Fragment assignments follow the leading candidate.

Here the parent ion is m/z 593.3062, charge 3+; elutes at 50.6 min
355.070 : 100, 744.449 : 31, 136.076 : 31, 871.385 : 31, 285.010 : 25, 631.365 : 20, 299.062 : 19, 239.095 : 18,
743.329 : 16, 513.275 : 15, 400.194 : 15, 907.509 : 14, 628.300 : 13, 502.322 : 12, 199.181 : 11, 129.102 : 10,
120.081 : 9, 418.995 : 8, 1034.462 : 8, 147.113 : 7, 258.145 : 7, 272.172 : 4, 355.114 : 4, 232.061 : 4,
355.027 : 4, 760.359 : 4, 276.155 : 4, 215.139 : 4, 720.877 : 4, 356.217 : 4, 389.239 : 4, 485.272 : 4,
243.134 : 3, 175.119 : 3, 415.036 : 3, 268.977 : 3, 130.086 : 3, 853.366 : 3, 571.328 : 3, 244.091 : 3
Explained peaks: 147.113 y1 | 276.155 y2 | 389.239 y3 | 502.322 y4 | 631.365 y5 | 744.449 y6 | 907.509 y7 | 400.194 b3 | 513.275 b4 | 628.300 b5 | 743.329 b6 | 871.385 b7 | 1034.462 b8 | 129.102 y1-H2O | 130.086 y1-NH3 | 258.145 y2-H2O | 215.139 LE-CO internal | 243.134 LE internal | 244.091 DQ internal | 356.217 LEL internal | 136.076 imm Y
Call: RDQLN[+0.9840]DQYLELLEK (99%)
Chemical formula: C77H124N20O28
Theoretical neutral mass: 1776.8894 Da
Mass error: +4.1 ppm
Share of listed intensity explained: 52%
Protein match: Coiled-coil domain-containing protein 93 (CCDC93, Q567U6)
Location: 588-601
Species: Homo sapiens
Observed mass: 1776.897 Da
Order not shown by the fragments: R1-Q3

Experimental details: Origin (species): Homo sapiens. Digestion: trypsin. Peptide fragmentation: HCD.